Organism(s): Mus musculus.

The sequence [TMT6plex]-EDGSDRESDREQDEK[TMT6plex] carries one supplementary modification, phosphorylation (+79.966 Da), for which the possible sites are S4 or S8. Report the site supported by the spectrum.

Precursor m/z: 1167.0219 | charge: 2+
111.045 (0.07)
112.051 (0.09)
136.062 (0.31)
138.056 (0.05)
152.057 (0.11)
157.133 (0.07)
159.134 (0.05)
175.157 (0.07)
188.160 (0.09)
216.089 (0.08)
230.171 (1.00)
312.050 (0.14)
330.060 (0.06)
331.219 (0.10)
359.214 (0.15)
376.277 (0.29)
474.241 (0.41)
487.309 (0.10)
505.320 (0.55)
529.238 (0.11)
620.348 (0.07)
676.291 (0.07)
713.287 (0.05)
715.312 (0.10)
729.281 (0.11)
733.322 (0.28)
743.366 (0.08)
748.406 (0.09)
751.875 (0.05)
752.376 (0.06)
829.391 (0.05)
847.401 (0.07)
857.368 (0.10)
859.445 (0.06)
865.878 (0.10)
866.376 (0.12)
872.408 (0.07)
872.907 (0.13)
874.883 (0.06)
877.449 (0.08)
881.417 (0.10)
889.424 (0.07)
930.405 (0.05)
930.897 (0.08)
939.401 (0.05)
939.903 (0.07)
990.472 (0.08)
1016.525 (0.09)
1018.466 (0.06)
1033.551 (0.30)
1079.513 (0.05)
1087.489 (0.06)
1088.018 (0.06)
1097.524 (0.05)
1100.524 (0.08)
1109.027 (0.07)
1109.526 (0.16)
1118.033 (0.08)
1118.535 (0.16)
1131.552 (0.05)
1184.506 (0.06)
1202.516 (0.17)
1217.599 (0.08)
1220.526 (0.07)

The assignment to S8 agrees with b5 at 733.322, b6 at 889.424 and b7 at 1018.466, while the assignment to S4 does not. The site is S8, that is, [TMT6plex]-EDGSDRES[Phospho]DREQDEK[TMT6plex].

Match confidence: confident
Assignments: 376.277 is y1 | 505.320 is y2 | 620.348 is y3 | 748.406 is y4 | 877.449 is y5 | 1033.551 is y6 | 930.405 is y13++ | 359.214 is b1 | 474.241 is b2 | 733.322 is b5 | 889.424 is b6 | 1018.466 is b7 | 487.309 is y2-H2O | 859.445 is y5-H2O | 1016.525 is y6-NH3 | 1131.552 is y7-NH3 | 1217.599 is y8-H3PO4 | 751.875 is y10-H3PO4++ | 881.417 is y13-H3PO4++ | 715.312 is b5-H2O | 1087.489 is b8-H3PO4 | 1202.516 is b9-H3PO4 | 865.878 is b13-H3PO4++ | 331.219 is a1 | 990.472 is a7 | 1118.033 is precursor-H3PO4++ | 529.238 is internal DREQ | 230.171 is intact tag | 752.376 is y10-H3PO4++ iso1 | 866.376 is b13-H3PO4++ iso1 | 930.897 is y13++ iso1 | 1118.535 is precursor-H3PO4++ iso1